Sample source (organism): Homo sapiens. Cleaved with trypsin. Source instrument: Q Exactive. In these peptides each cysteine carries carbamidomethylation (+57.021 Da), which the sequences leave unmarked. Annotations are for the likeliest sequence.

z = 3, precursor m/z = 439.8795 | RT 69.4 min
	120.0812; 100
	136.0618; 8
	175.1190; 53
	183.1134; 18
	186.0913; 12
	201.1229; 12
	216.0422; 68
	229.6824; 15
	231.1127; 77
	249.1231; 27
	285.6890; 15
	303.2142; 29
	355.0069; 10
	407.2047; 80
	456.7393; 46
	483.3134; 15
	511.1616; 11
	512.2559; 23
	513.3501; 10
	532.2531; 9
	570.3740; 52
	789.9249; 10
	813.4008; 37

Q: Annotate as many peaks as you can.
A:
- imm F, 120.0812
- y_1, 175.1190
- imm Y(ph), 216.0422
- a_2, 249.1231
- y_5++, 285.6890
- y_2, 303.2142
- y_6++, 407.2047
- y_7++, 456.7393
- y_8-H2O++, 512.2559
- y_4, 513.3501
- y_5, 570.3740
- y_6, 813.4008

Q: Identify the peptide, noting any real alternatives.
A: {"EFEVY[Phospho]GPIKR": "99%"}

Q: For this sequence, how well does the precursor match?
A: m/z (calc) = 439.8795; error = +0.1 ppm.

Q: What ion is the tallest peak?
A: That peak, m/z 120.0812, is imm F: the immonium ion of phenylalanine.

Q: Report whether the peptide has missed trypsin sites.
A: Cleavage did not occur after K9; the total is 1.

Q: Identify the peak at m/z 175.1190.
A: The peak at m/z 175.1190 belongs to y_1, i.e. the last residue (R), charge 1+.